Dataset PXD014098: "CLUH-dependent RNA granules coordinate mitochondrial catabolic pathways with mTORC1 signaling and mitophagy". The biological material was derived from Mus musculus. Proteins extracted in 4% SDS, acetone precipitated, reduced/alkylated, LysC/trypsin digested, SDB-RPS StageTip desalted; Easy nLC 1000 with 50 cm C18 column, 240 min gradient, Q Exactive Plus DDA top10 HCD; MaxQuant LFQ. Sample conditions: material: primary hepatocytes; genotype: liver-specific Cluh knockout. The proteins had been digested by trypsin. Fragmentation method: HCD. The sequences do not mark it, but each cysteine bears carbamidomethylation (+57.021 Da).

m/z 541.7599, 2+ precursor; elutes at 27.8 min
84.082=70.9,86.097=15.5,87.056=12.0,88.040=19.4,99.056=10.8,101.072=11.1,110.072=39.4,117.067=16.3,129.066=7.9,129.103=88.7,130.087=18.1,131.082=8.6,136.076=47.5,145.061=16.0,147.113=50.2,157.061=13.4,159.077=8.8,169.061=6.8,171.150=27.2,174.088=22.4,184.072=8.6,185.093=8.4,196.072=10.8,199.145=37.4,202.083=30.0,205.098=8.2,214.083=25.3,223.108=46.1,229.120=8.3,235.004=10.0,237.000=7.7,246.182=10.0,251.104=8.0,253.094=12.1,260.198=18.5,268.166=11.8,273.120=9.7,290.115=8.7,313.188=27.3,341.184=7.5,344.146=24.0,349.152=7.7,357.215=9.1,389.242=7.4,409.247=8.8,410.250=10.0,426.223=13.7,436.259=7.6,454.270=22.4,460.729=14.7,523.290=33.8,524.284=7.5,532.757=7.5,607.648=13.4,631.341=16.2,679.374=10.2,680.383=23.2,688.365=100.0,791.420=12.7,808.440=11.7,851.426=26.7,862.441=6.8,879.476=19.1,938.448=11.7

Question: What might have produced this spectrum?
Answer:
1. GSSYGNQELK (prob. 0.99)

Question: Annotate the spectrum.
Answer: 688.365 y6; 129.103 y1-H2O; 84.082 Imm-K-NH3; 147.113 y1; 136.076 Imm-Y; 851.426 y7; 214.083 b3-H2O; 260.198 y2; 130.087 y1-NH3; 117.067 a2; 631.341 y5; 145.061 b2; 86.097 Imm-L/I; 460.729 y8-H2O²⁺; 426.223 y7²⁺; 87.056 Imm-N; 938.448 y8; 101.072 Imm-Q; 532.757 precursor-H2O²⁺; 389.242 y3

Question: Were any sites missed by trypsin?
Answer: None present.

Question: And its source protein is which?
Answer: 1-acyl-sn-glycerol-3-phosphate acyltransferase gamma (Agpat3, Q9D517), residues 364 to 373.

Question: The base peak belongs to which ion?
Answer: m/z 688.365 is y6: the last 6 residues (GNQELK), charge 1+.

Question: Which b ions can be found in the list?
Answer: b2.